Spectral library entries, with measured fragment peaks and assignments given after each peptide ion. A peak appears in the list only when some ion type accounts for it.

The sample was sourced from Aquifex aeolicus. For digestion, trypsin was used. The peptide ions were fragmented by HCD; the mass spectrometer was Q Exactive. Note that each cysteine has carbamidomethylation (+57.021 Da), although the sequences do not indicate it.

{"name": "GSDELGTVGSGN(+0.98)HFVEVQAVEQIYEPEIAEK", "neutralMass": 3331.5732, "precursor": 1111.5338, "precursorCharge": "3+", "mz": [1686.7751, 1646.8237, 1484.6847, 1458.6538, 1447.7416, 1416.1898, 1348.6622, 1337.1443, 1288.1223, 1287.6299, 1220.6177, 1219.6145, 1202.5918, 1091.5614, 1057.4816, 978.4753, 943.9376, 943.4297, 934.4172, 898.9169, 815.4132, 797.3973, 759.3582, 741.3411, 686.3713, 660.2827, 642.2735, 540.2636, 502.2155, 474.2169, 460.2736, 411.2222, 389.1304, 361.1345, 358.1603, 357.1753, 347.1923, 340.1854, 260.0874, 258.1096, 245.0778, 240.0969, 227.1023], "intensity": [0.08, 0.10, 0.09, 0.08, 0.21, 0.15, 0.37, 0.08, 0.13, 0.07, 0.22, 0.18, 0.13, 0.40, 0.13, 0.98, 0.14, 0.09, 0.09, 0.06, 0.38, 0.12, 0.10, 0.29, 1.00, 0.09, 0.18, 0.08, 0.13, 0.11, 0.13, 0.06, 0.21, 0.10, 0.08, 0.07, 0.24, 0.11, 0.09, 0.07, 0.14, 0.06, 0.07], "ion": ["b17", "y14", "b28-H2O^2+", "b15", "y12", "y26^2+", "y11", "y24^2+", "y23^2+ M+1", "y23^2+", "y10 M+1", "y10", "y10-NH3", "y9", "b21^2+", "y8", "b19^2+ M+1", "b19^2+", "b19-H2O^2+", "b18-H2O^2+", "y7", "y7-H2O", "b8", "b8-H2O", "y6", "b7", "b7-H2O", "int PEIAE", "b5", "a5", "y4", "int PEIA", "b4", "a4", "int DEL", "int EVQ", "y3", "int PEI", "b3", "int EQ", "int DE", "int EQ-H2O", "int EP"]}
Match confidence: 90%

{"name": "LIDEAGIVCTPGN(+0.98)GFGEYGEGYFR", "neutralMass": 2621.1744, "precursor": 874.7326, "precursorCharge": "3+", "mz": [1550.6547, 1532.6428, 1453.6005, 1396.5808, 1281.5497, 1224.5303, 1077.4615, 1020.4360, 891.3972, 826.3510, 817.3496, 811.4567, 775.8298, 766.8256, 728.3349, 712.3885, 684.3939, 671.3140, 599.3029, 581.2913, 474.1951, 446.2040, 429.1977, 373.1345, 361.1528, 342.2021, 327.1300, 322.1870, 316.1127, 270.1080, 260.1053, 245.0767, 227.1749, 199.1803, 187.0711, 175.1189], "intensity": [0.60, 0.08, 0.17, 0.10, 0.34, 0.14, 1.00, 0.22, 0.77, 0.21, 0.12, 0.13, 0.94, 0.13, 0.82, 0.32, 0.15, 0.12, 0.42, 0.09, 0.09, 0.18, 0.09, 0.15, 0.07, 0.09, 0.12, 0.15, 0.15, 0.20, 0.09, 0.09, 0.12, 0.30, 0.08, 0.13], "ion": ["y14", "y14-H2O", "y13", "y12", "y11", "y10", "y9", "y8", "y7", "y15^2+", "y15-H2O^2+", "b8", "y14^2+", "y14-H2O^2+", "y6", "b7", "a7", "y5", "b6", "b6-H2O", "int PGN(+0.98)GF", "y7^2+", "int IDEA", "int DEAG", "int VCT", "b3", "int PGN(+0.98)G", "y2", "int DEA", "int PGN(+0.98)", "int VC", "int DE", "b2", "a2", "int GE", "y1"]}
Match confidence: 98%

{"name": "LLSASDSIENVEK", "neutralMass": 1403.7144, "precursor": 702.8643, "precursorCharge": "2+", "mz": [1291.6493, 1178.5496, 1160.5588, 1091.5260, 1020.4868, 933.4488, 818.4248, 618.3108, 489.2659, 367.2352, 314.2066, 296.1978, 227.1755, 201.1243, 199.1804, 159.0771], "intensity": [0.10, 1.00, 0.10, 0.26, 0.37, 0.28, 0.15, 0.10, 0.13, 0.08, 0.11, 0.08, 0.49, 0.09, 0.97, 0.07], "ion": ["y12", "y11", "y11-H2O", "y10", "y9", "y8", "y7", "y5", "y4", "b4-H2O", "b3", "b3-H2O", "b2", "int LS", "a2", "int SA"]}
Match confidence: 99%